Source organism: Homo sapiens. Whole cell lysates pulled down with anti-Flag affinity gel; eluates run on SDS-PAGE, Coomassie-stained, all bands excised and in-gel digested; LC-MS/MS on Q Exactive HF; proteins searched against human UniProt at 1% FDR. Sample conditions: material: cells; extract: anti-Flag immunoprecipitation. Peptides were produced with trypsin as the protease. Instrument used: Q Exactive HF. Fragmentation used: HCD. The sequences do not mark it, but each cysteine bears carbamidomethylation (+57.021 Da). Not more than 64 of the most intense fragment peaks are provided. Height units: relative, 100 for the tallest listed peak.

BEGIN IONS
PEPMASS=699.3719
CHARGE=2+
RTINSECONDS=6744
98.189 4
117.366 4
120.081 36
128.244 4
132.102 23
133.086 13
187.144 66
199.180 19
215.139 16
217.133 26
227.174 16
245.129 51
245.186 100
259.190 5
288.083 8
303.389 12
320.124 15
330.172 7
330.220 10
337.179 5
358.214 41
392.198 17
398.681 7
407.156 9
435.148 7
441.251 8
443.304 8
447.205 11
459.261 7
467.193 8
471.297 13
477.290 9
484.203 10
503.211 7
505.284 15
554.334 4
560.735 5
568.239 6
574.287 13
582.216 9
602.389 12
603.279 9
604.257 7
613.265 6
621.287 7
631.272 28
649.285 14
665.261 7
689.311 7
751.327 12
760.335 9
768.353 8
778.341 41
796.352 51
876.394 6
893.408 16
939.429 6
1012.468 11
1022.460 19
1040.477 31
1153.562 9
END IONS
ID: TLDDGFFPFIIL - near certain
Elemental formula: C70H100N12O18; Calculated monoisotopic mass: 1396.7279 Da; Share of listed intensity explained: 73%; Backbone bonds with an ion: 8 of 11; Taxon: Homo sapiens; Order not shown by the fragments: T1-L2, D4-F6
Assignments:
  120.081 immonium F
  132.102 y1
  187.144 a2
  215.139 b2
  217.133 int FP-CO
  227.174 y2-H2O
  245.129 int FP
  245.186 y2
  288.083 int DDG
  320.124 int DGF
  330.172 b3
  358.214 int PFI
  392.198 int FFP
  467.193 int DGFF
  471.297 int PFII
  484.203 b5-H2O
  505.284 int FPFI
  602.389 y5
  621.287 a6
  631.272 b6-H2O
  649.285 b6
  768.353 a7
  778.341 b7-H2O
  796.352 b7
  893.408 b8
  1022.460 b9-H2O
  1040.477 b9
  1153.562 b10